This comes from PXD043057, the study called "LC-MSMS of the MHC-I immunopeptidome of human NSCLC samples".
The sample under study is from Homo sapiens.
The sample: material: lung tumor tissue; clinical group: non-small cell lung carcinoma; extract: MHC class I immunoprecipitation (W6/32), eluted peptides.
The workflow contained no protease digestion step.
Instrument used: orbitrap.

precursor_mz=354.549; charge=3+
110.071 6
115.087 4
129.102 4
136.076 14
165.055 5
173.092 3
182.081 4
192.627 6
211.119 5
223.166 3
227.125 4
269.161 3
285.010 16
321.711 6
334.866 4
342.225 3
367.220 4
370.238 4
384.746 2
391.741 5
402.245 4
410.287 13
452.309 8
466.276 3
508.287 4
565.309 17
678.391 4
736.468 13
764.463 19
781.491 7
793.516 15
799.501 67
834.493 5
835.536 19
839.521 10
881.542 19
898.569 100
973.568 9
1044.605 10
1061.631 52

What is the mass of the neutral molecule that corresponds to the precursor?
M = (m/z − 1.00728) × 3 = 1060.625 Da.

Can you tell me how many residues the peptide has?
Length: 9 residues.

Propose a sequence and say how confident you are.
ARRIGARVY
Chance of being right: 0.99

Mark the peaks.
136.08: imm Y | 182.08: y1 | 192.63: b3++ | 211.12: b2-NH3 | 367.22: b3-NH3 | 508.29: y4 | 565.31: y5 | 678.39: y6 | 764.46: b7-NH3 | 781.49: b7 | 834.49: y7 | 973.57: y8-NH3 | 1061.63: prec